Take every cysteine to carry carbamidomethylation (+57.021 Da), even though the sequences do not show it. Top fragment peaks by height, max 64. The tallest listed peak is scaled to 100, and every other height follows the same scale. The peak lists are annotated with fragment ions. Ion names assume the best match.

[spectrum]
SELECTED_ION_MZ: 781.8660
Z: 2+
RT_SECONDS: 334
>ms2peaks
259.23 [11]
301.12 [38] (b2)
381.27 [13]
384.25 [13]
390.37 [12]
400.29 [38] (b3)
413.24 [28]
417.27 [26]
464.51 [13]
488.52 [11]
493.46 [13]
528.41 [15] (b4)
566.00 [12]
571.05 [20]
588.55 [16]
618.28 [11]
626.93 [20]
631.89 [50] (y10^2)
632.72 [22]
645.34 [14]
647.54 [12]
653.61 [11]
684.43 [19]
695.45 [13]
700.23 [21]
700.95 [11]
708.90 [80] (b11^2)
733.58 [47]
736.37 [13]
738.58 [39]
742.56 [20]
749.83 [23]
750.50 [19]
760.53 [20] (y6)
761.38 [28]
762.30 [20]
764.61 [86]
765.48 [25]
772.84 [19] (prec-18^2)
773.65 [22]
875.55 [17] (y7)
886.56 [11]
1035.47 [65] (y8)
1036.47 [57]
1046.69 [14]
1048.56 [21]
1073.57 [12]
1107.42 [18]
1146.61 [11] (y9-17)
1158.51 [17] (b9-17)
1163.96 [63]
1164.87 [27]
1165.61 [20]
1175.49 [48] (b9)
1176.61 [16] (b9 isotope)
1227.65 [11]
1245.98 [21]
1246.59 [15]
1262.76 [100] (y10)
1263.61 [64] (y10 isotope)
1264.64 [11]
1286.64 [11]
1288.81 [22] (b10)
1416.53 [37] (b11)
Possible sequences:
#1 YHVKCDNEEIQK [secure, 99%]
Formula: C66H103N19O23S
Calculated mass: 1561.7195 Da
Share of listed intensity explained: 40%
Backbone bonds with an ion: 8 of 11
Protein's organism: Rattus norvegicus

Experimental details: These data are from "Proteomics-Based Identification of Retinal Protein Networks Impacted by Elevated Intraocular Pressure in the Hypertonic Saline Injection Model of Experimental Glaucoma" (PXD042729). Species: Rattus norvegicus. The peptides come from proteins digested with trypsin. Spectra from LTQ Orbitrap Velos. Fragment m/z values are accurate only to about 0.5.